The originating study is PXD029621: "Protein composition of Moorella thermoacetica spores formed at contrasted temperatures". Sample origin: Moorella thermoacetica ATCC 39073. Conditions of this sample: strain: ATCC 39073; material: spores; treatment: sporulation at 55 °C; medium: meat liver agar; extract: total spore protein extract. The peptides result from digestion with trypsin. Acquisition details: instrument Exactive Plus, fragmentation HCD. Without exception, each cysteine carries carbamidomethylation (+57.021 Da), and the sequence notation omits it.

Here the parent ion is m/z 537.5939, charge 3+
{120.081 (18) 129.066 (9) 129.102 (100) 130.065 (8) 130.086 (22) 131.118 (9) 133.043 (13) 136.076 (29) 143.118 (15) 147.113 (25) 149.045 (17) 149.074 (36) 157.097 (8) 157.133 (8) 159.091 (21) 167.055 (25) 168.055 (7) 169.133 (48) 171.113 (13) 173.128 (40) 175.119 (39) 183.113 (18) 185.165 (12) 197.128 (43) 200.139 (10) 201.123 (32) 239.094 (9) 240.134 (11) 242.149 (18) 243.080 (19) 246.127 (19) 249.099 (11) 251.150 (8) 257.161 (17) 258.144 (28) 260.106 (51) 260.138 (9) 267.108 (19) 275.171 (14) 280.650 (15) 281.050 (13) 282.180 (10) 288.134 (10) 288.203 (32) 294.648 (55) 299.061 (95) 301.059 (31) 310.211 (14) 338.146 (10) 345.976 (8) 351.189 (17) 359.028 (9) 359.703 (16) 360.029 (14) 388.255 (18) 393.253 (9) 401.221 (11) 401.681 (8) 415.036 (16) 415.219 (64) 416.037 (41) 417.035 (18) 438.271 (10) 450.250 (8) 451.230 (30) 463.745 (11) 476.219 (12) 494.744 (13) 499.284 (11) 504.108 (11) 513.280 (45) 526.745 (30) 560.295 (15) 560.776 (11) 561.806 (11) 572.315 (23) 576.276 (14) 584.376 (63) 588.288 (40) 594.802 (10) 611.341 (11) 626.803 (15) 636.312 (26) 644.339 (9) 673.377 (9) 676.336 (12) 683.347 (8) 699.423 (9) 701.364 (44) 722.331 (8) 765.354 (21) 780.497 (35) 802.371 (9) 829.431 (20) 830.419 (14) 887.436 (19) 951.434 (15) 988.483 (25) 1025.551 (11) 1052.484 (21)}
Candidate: MQVTVTWEGEKM(ox)R (90%)
Modified residues: oxidation on M12
Monoisotopic mass: 1609.7592 Da
Precursor error: +0.4 ppm
Share of listed intensity explained: 19%
Bonds covered: 9 of 12
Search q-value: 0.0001
Order taken from the database: M1-Q2, G9-E10, K11-M12
Ion assignments: immonium W 159.091, y1 175.119, b2-NH3 243.080, b2 260.106, y3 450.250, y7++ 476.219, y8-CH4SO++ 494.744, y8++ 526.745, y5-CH4SO 572.315, y9++ 576.276, y10-CH4SO++ 594.802, y10++ 626.803, y5 636.312, y11-CH4SO++ 644.339, y11++ 676.336, y6 765.354, y7-CH4SO 887.436, y7 951.434, y8-CH4SO 988.483, y8 1052.484
Likely interfering peptide: HEALHLQPVPVIQK/3 at m/z 536.98, with y1 147.113, b2 267.108, y2 275.171, b3 338.146, y3 388.255, b4 451.230, y5 584.376, b5 588.288, y7 780.497, b7 829.431, b9 1025.551